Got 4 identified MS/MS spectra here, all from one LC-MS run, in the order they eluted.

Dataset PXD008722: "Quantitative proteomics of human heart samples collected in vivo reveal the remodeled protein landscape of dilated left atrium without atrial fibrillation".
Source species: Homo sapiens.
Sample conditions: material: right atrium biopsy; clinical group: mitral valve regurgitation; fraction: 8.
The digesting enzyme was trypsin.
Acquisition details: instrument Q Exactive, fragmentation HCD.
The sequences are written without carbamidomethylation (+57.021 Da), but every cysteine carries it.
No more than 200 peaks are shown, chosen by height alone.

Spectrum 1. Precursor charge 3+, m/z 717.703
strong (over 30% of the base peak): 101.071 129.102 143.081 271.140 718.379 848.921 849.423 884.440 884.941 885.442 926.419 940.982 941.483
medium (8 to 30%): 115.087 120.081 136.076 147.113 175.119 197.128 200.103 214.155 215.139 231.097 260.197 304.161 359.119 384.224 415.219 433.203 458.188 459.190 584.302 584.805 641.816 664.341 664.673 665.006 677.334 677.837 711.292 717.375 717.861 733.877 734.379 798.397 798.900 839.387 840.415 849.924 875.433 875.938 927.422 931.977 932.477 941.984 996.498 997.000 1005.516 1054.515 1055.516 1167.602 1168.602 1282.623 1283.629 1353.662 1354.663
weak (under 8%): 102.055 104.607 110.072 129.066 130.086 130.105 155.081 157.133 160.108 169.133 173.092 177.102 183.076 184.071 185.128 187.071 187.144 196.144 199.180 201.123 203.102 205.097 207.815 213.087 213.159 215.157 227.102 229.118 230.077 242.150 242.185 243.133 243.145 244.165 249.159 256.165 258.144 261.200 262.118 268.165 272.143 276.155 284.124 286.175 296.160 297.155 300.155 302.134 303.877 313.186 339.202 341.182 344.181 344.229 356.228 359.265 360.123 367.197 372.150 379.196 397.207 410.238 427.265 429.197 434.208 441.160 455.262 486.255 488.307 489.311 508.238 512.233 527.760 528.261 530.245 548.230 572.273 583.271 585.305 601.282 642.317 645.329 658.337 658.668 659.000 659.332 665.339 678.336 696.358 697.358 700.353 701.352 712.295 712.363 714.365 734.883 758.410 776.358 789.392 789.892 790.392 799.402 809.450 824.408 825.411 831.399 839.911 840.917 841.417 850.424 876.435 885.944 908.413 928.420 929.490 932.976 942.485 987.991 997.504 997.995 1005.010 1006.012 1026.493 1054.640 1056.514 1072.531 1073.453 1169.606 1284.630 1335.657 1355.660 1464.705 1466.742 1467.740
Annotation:
- y1 +R, 175.12
- y2 +E, 304.16
- y3 +E, 433.20
- y4 +D, 548.23
- y5 +Y, 711.29
- y6 +K, 839.39
- y7 +S, 926.42
- y8 +K, 1054.52
- y8 2+, 527.76
- y9 +I, 1167.60
- y9 2+, 584.30
- y10 +D, 1282.62
- y10 2+, 641.82
- y11 +A, 1353.66
- y11 2+, 677.33
- y12 +I, 1466.74
- y12 2+, 733.88
- y13 2+ +E, 798.40
- y14 2+ +T, 848.92
- y15 2+ +A, 884.44
- y16 2+ +L, 940.98
- y17 2+ +Q, 1005.01
- b2 +AA, 143.08
- b3 +Q, 271.14
- b4 +L, 384.22
- b5 +A, 455.26
- y7-H2O, 908.41
- y11-H2O, 1335.66
- y13-H2O 2+, 789.39
- y14-H2O 2+, 839.91
- y14-NH3 2+, 840.42
- y15-H2O 2+, 875.43
- y16-H2O 2+, 931.98
- y17-NH3 2+, 996.50
- b4-NH3, 367.20
- a2, 115.09
- a3, 243.15
- a4, 356.23
- a5, 427.27
- int AT-H2O, 155.08
- int LA-CO, 157.13
- int AT, 173.09
- int LA, 185.13
- int AD, 187.07
- int AQ, 200.10
- int DI-CO, 201.12
- int TE-CO, 203.10
- int TE-H2O, 213.09
- int QL-CO, 214.16
- int EI-CO, 215.14
- int DI, 229.12
- int TE, 231.10
- int QL, 242.15
- int IK, 242.19
- int EI, 243.13
- int LAT-H2O, 268.17
- int ATE-H2O, 284.12
- int LAT, 286.18
- int IAD, 300.16
- int ATE, 302.13
- int AQL, 313.19
- int TEI, 344.18
- int KSK, 344.23
- int SKY, 379.20
- int LATE, 415.22
- int EIAD, 429.20
- immonium Q, 101.07
- immonium E, 102.06
- immonium Y, 136.08
- int QL-CO isotope, 215.16
- b3 isotope, 272.14
- y3 isotope, 434.21
- y8 2+ isotope, 528.26
- y9 2+ isotope, 584.81
- y9 2+ 2nd isotope, 585.31
- y10 2+ isotope, 642.32
- y11 2+ isotope, 677.84
- y11 2+ 2nd isotope, 678.34
- y5 isotope, 712.30
- y12 2+ isotope, 734.38
- y12 2+ 2nd isotope, 734.88
- y13-H2O 2+ isotope, 789.89
- y13-H2O 2+ 2nd isotope, 790.39
- y13 2+ isotope, 798.90
- y13 2+ 2nd isotope, 799.40
- y14-NH3 2+ isotope, 840.92
- y14-NH3 2+ 2nd isotope, 841.42
- y14 2+ isotope, 849.42
- y14 2+ 2nd isotope, 849.92
- y14 2+ 3rd isotope, 850.42
- y15-H2O 2+ isotope, 875.94
- y15-H2O 2+ 2nd isotope, 876.44
- y15 2+ isotope, 884.94
- y15 2+ 2nd isotope, 885.44
- y15 2+ 3rd isotope, 885.94
- y7 isotope, 927.42
- y7 2nd isotope, 928.42
- y16-H2O 2+ isotope, 932.48
- y16-H2O 2+ 2nd isotope, 932.98
- y16 2+ isotope, 941.48
- y16 2+ 2nd isotope, 941.98
- y16 2+ 3rd isotope, 942.49
- y17-NH3 2+ isotope, 997.00
- y17-NH3 2+ 2nd isotope, 997.50
- y17 2+ isotope, 1005.52
- y17 2+ 2nd isotope, 1006.01
- y8 isotope, 1055.52
- y8 2nd isotope, 1056.51
- y9 isotope, 1168.60
- y9 2nd isotope, 1169.61
- y10 isotope, 1283.63
- y10 2nd isotope, 1284.63
- y11 isotope, 1354.66
- y11 2nd isotope, 1355.66
- y12 isotope, 1467.74
Interpretation: AAQLATEIADIKSKYDEER, 0.99
Intensity explained: 75%
Bonds covered: 17 of 18
Observed mass: 2150.087 Da
Order not fixed by the main ion series: none

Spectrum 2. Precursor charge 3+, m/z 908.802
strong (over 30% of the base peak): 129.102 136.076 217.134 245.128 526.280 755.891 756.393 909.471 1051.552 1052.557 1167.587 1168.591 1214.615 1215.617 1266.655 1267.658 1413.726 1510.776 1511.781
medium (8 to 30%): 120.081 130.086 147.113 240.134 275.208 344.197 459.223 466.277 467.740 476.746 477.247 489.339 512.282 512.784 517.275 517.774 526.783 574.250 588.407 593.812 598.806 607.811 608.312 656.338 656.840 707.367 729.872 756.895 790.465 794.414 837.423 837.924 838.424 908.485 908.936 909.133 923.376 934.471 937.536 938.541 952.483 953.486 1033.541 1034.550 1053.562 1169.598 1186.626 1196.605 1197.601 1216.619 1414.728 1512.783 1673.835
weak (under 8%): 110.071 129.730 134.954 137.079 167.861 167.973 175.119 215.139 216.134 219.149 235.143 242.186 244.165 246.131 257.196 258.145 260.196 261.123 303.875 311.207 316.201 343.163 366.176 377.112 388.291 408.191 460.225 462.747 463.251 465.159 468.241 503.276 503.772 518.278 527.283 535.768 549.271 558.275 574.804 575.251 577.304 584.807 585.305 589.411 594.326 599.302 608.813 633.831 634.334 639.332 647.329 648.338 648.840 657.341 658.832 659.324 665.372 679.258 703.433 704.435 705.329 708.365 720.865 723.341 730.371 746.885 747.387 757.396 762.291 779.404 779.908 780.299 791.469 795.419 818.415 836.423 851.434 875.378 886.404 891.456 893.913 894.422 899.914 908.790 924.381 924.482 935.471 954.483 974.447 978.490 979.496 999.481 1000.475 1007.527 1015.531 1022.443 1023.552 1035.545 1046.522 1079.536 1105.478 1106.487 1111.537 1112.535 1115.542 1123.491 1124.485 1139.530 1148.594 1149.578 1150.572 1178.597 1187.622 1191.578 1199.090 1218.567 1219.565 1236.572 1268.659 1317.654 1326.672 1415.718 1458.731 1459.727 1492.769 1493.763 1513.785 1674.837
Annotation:
- y1 +K, 147.11
- y2 +K, 275.21
- y3 +I, 388.29
- y4 +T, 489.34
- y5 +V, 588.41
- y6 +D, 703.43
- y7 +S, 790.47
- y8 +F, 937.54
- y10 +DD, 1167.59
- y11 +V, 1266.66
- y11 2+, 633.83
- y12 +F, 1413.73
- y12 2+, 707.37
- y13 +P, 1510.78
- y13 2+, 755.89
- y14 +Y, 1673.84
- y14 2+, 837.42
- b2 +SK, 216.13
- b4 +LH, 466.28
- b6 +QA, 665.37
- b7 +E, 794.41
- b8 +G, 851.43
- b9 +T, 952.48
- b9 2+, 476.75
- b10 +V, 1051.55
- b10 2+, 526.28
- b11 +Y, 1214.62
- b11 2+, 607.81
- b12 2+ +P, 656.34
- b13 +F, 1458.73
- b13 2+, 729.87
- b14 2+ +V, 779.40
- y1-H2O, 129.10
- y1-NH3, 130.09
- y2-H2O, 257.20
- y10-H2O, 1149.58
- y13-H2O, 1492.77
- y13-NH3, 1493.76
- y13-H2O 2+, 746.89
- b3-H2O, 311.21
- b5-NH3, 577.30
- b9-H2O, 934.47
- b9-H2O 2+, 467.74
- b10-H2O, 1033.54
- b10-H2O 2+, 517.28
- b11-H2O, 1196.61
- b11-H2O 2+, 598.81
- b12-H2O 2+, 647.33
- b13-H2O 2+, 720.87
- a9, 924.48
- a10, 1023.55
- a11, 1186.63
- int TI, 215.14
- int PF-CO, 217.13
- int GTV-H2O, 240.13
- int KL, 242.19
- int PF, 245.13
- int GTV, 258.15
- int YP, 261.12
- int PFV, 344.20
- int YPF, 408.19
- int PFVD, 459.22
- int DDFS, 465.16
- int PFVDD, 574.25
- immonium H, 110.07
- immonium F, 120.08
- immonium Y, 136.08
- immonium Y isotope, 137.08
- int PF isotope, 246.13
- int PFVD isotope, 460.23
- b9-H2O 2+ isotope, 468.24
- b9 2+ isotope, 477.25
- b10-H2O 2+ isotope, 517.77
- b10-H2O 2+ 2nd isotope, 518.28
- b10 2+ isotope, 526.78
- b10 2+ 2nd isotope, 527.28
- int PFVDD isotope, 575.25
- y5 isotope, 589.41
- b11-H2O 2+ isotope, 599.30
- b11 2+ isotope, 608.31
- b11 2+ 2nd isotope, 608.81
- y11 2+ isotope, 634.33
- b12 2+ isotope, 656.84
- b12 2+ 2nd isotope, 657.34
- y6 isotope, 704.44
- b13 2+ isotope, 730.37
- y13-H2O 2+ isotope, 747.39
- y13 2+ isotope, 756.39
- y13 2+ 2nd isotope, 756.90
- y13 2+ 3rd isotope, 757.40
- b14 2+ isotope, 779.91
- y7 isotope, 791.47
- b7 isotope, 795.42
- y14 2+ isotope, 837.92
- y14 2+ 2nd isotope, 838.42
- b9-H2O isotope, 935.47
- y8 isotope, 938.54
- b9 isotope, 953.49
- b9 2nd isotope, 954.48
- b10-H2O isotope, 1034.55
- b10-H2O 2nd isotope, 1035.55
- b10 isotope, 1052.56
- b10 2nd isotope, 1053.56
- y10-H2O isotope, 1150.57
- y10 isotope, 1168.59
- y10 2nd isotope, 1169.60
- a11 isotope, 1187.62
- b11-H2O isotope, 1197.60
- b11 isotope, 1215.62
- b11 2nd isotope, 1216.62
- y11 isotope, 1267.66
- y11 2nd isotope, 1268.66
- y12 isotope, 1414.73
- b13 isotope, 1459.73
- y13 isotope, 1511.78
- y13 2nd isotope, 1512.78
- y13 3rd isotope, 1513.79
- y14 isotope, 1674.84
Interpretation: SKLHQAEGTVYPFVDDFSDVTIKK, 0.99
Intensity explained: 83%
Bonds covered: 19 of 23
Observed mass: 2723.384 Da
Order not fixed by the main ion series: S1-K2, L3-H4, Q5-A6

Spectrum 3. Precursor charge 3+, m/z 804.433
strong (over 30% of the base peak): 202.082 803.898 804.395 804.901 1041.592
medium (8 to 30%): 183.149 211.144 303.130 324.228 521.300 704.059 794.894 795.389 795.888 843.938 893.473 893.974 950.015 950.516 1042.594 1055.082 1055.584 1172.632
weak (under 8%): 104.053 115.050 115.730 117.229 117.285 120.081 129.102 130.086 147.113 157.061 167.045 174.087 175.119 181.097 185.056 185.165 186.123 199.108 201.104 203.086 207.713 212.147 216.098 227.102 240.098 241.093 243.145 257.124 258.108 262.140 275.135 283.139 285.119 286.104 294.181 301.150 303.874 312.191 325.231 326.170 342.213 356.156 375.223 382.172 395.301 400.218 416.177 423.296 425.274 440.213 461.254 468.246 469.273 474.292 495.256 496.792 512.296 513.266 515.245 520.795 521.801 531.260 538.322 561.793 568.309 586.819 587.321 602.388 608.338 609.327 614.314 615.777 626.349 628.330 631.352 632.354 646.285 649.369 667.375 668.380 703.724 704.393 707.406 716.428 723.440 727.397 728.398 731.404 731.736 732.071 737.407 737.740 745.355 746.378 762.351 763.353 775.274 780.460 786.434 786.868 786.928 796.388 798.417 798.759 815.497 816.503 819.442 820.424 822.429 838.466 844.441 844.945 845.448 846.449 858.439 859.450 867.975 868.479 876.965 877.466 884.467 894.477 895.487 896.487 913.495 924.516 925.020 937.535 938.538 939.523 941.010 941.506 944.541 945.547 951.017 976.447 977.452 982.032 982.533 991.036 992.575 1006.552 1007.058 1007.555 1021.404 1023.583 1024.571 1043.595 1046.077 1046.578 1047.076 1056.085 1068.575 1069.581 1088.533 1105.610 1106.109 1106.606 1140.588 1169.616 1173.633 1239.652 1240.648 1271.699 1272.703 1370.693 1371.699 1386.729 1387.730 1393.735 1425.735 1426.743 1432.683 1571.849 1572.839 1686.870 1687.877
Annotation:
- y1 +K, 147.11
- y2 +D, 262.14
- y3 +L, 375.22
- y4 +V, 474.29
- y5 +K, 602.39
- y6 +N, 716.43
- y7 +V, 815.50
- y8 +E, 944.54
- y9 +P, 1041.59
- y9 2+, 521.30
- y10 +M, 1172.63
- y10 2+, 586.82
- y11 +V, 1271.70
- y12 +D, 1386.73
- y14 +GK, 1571.85
- y15 +D, 1686.87
- y15 2+, 843.94
- y16 2+ +V, 893.47
- y17 2+ +L, 950.02
- y18 2+ +I, 1006.55
- y19 2+ +P, 1055.08
- y19 3+, 703.72
- y20 2+ +T, 1105.61
- y20 3+, 737.41
- b2 +SN, 202.08
- b3 +T, 303.13
- b5 +PI, 513.27
- b6 +L, 626.35
- b11, 1140.59
- b12 +V, 1239.65
- b13 +M, 1370.69
- y1-H2O, 129.10
- y1-NH3, 130.09
- y9-H2O, 1023.58
- y9-NH3, 1024.57
- y9-H2O 2+, 512.30
- y16-H2O 2+, 884.47
- y17-H2O 2+, 941.01
- y19-H2O 2+, 1046.08
- b2-NH3, 185.06
- b3-H2O, 285.12
- b3-NH3, 286.10
- b4-H2O, 382.17
- b5-H2O, 495.26
- b6-H2O, 608.34
- b6-NH3, 609.33
- b7-H2O, 707.41
- b8-H2O, 822.43
- b11-H2O 2+, 561.79
- a2, 174.09
- a3, 275.14
- int TP-H2O, 181.10
- int PI-CO, 183.15
- int GK, 186.12
- int TP, 199.11
- int PI, 211.14
- int NT, 216.10
- int PE, 227.10
- int NK, 243.15
- int TPI-H2O, 294.18
- int DGK, 301.15
- int TPI, 312.19
- int PIL, 324.23
- int PEV, 326.17
- int VNK, 342.21
- int VDGK, 400.22
- int DGKD, 416.18
- int PILV, 423.30
- int TPIL, 425.27
- int PEVN, 440.21
- int PILVD, 538.32
- int PEVNK, 568.31
- int PEVNKV, 667.38
- immonium M, 104.05
- b2 isotope, 203.09
- int PI isotope, 212.15
- int PIL isotope, 325.23
- y9 2+ isotope, 521.80
- y10 2+ isotope, 587.32
- int PEVNKV isotope, 668.38
- y19 3+ isotope, 704.06
- y19 3+ 2nd isotope, 704.39
- y20 3+ isotope, 737.74
- y7 isotope, 816.50
- y15 2+ isotope, 844.44
- y15 2+ 2nd isotope, 844.95
- y16 2+ isotope, 893.97
- y16 2+ 2nd isotope, 894.48
- y17-H2O 2+ isotope, 941.51
- y8 isotope, 945.55
- y17 2+ isotope, 950.52
- y17 2+ 2nd isotope, 951.02
- y18 2+ isotope, 1007.06
- y18 2+ 2nd isotope, 1007.56
- y9 isotope, 1042.59
- y9 2nd isotope, 1043.60
- y19-H2O 2+ isotope, 1046.58
- y19-H2O 2+ 2nd isotope, 1047.08
- y19 2+ isotope, 1055.58
- y19 2+ 2nd isotope, 1056.09
- y20 2+ isotope, 1106.11
- y20 2+ 2nd isotope, 1106.61
- y10 isotope, 1173.63
- b12 isotope, 1240.65
- y11 isotope, 1272.70
- b13 isotope, 1371.70
- y12 isotope, 1387.73
- y14 isotope, 1572.84
- y15 isotope, 1687.88
Interpretation: SNTPILVDGKDVMPEVNKVLDK, 0.99
Intensity explained: 53%
Bonds covered: 19 of 21
Observed mass: 2410.277 Da
Order not fixed by the main ion series: S1-N2, G9-K10

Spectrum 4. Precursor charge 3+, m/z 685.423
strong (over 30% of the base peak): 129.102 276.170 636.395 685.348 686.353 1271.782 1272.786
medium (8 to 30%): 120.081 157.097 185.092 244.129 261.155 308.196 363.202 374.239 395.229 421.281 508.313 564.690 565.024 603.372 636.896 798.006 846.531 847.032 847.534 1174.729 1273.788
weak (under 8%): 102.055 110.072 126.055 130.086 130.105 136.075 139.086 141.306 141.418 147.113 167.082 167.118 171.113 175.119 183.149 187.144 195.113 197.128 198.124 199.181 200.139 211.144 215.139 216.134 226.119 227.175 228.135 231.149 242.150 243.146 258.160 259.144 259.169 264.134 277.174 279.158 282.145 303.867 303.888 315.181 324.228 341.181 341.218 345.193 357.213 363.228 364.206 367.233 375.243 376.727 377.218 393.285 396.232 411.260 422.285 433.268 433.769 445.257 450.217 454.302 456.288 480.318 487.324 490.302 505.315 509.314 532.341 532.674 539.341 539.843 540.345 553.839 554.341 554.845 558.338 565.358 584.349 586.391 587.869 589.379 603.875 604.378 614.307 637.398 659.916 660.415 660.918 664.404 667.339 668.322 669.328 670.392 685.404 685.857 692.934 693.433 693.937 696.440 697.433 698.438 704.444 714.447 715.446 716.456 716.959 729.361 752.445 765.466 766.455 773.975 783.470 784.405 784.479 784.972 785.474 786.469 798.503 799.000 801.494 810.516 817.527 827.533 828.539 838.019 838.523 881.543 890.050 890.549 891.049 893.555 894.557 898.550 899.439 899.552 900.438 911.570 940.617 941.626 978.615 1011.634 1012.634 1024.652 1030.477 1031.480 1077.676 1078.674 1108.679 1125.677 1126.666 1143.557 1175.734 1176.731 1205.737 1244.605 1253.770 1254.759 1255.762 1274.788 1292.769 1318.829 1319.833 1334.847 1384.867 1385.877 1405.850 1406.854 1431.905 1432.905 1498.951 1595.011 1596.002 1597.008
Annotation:
- y1 +K, 147.11
- y2 +N, 261.16
- y3 +L, 374.24
- y4 +I, 487.32
- y5 +V, 586.39
- y6 +Q, 714.45
- y7 +L, 827.53
- y8 +L, 940.62
- y9 +H, 1077.68
- y9 2+, 539.34
- y10 +P, 1174.73
- y10 2+, 587.87
- y11 +P, 1271.78
- y11 2+, 636.40
- y12 +L, 1384.87
- y12 2+, 692.93
- y14 +PI, 1595.01
- y14 2+, 798.01
- y15 2+ +P, 846.53
- y15 3+, 564.69
- y16 2+ +S, 890.05
- b2 +FK, 276.17
- b3 +S, 363.20
- b5 2+ +PP, 279.16
- b6 +I, 670.39
- b7 +L, 783.47
- y1-H2O, 129.10
- y1-NH3, 130.09
- y2-H2O, 243.15
- y2-NH3, 244.13
- y3-NH3, 357.21
- y11-NH3, 1254.76
- y15-NH3 2+, 838.02
- b2-H2O, 258.16
- b2-NH3, 259.14
- b3-H2O, 345.19
- b7-H2O, 765.47
- b7-NH3, 766.46
- int SP-CO, 157.10
- int SP-H2O, 167.08
- int PP-CO, 167.12
- int PI-CO, 183.15
- int SP, 185.09
- int PP, 195.11
- int KS-H2O, 198.12
- int IL-CO, 199.18
- int QV-CO, 200.14
- int PI, 211.14
- int KS, 216.13
- int IL, 227.18
- int QV, 228.14
- int LQ, 242.15
- int SPP-H2O, 264.13
- int SPP, 282.15
- int PPI, 308.20
- int PIL, 324.23
- int LQV, 341.22
- int SPPI, 395.23
- int PPIL, 421.28
- int LPPH, 445.26
- int LLQV, 454.30
- int PPHLL, 558.34
- immonium H, 110.07
- immonium F, 120.08
- y1-H2O isotope, 130.11
- b2 isotope, 277.17
- b3 isotope, 364.21
- y3 isotope, 375.24
- int SPPI isotope, 396.23
- int PPIL isotope, 422.29
- y9 2+ isotope, 539.84
- y9 2+ 2nd isotope, 540.35
- y15 3+ isotope, 565.02
- y15 3+ 2nd isotope, 565.36
- y11 2+ isotope, 636.90
- y11 2+ 2nd isotope, 637.40
- y12 2+ isotope, 693.43
- y12 2+ 2nd isotope, 693.94
- y6 isotope, 715.45
- b7 isotope, 784.48
- y14 2+ isotope, 798.50
- y14 2+ 2nd isotope, 799.00
- y7 isotope, 828.54
- y15-NH3 2+ isotope, 838.52
- y15 2+ isotope, 847.03
- y15 2+ 2nd isotope, 847.53
- y16 2+ isotope, 890.55
- y16 2+ 2nd isotope, 891.05
- y8 isotope, 941.63
- y9 isotope, 1078.67
- y10 isotope, 1175.73
- y10 2nd isotope, 1176.73
- y11-NH3 isotope, 1255.76
- y11 isotope, 1272.79
- y11 2nd isotope, 1273.79
- y11 3rd isotope, 1274.79
- y12 isotope, 1385.88
- y14 isotope, 1596.00
- y14 2nd isotope, 1597.01
Interpretation: FKSPPILPPHLLQVILNK, 0.99
Intensity explained: 65%
Bonds covered: 16 of 17
Observed mass: 2053.247 Da
Order not fixed by the main ion series: F1-K2